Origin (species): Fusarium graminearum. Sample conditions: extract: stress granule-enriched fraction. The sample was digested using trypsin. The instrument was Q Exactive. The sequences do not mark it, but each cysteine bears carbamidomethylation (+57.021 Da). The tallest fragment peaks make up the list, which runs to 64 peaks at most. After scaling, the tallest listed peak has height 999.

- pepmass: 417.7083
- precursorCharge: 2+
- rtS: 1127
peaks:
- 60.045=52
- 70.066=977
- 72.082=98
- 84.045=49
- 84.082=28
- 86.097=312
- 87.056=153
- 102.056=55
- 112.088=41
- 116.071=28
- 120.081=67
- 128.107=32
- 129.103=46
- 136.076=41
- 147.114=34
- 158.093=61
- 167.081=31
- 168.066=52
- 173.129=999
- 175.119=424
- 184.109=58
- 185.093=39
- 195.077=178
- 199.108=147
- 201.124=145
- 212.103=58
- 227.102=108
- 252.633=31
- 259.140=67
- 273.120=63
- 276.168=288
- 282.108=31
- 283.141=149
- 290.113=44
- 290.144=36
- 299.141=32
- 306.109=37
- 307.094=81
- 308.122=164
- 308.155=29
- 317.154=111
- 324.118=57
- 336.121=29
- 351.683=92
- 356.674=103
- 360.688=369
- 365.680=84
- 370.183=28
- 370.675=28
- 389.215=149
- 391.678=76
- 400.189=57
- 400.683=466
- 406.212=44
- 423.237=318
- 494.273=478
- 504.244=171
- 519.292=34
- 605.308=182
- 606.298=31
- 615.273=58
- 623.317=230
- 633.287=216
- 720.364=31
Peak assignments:
70.066 → imm. P
494.273 → y4
175.119 → y1
360.688 → y6^2
423.237 → y3
276.168 → y2
623.317 → y5
605.308 → y5-18
195.077 → b2-17
87.056 → a1
199.108 → int PE-28
227.102 → int PE
351.683 → y6-18^2
120.081 → imm. F
259.140 → y2-17
158.093 → y1-17
184.109 → a2
212.103 → b2
324.118 → b3-17
102.056 → imm. E
84.045 → imm. E-18
406.212 → y3-17
112.088 → imm. R-17
720.364 → y6
Peptide matches:
- NPEAFTR, probability 99%
Elemental formula: C36H55N11O12
Monoisotopic mass: 833.4032 Da
Precursor error: -1.3 ppm
Matched intensity: 51%
Backbone bonds with an ion: 6 of 6
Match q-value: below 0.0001
From protein: PCI domain-containing protein (FUG_LOCUS562620, A0A2H3GPT9)
Precursor neutral mass: 833.402 Da
Order not shown by the fragments: none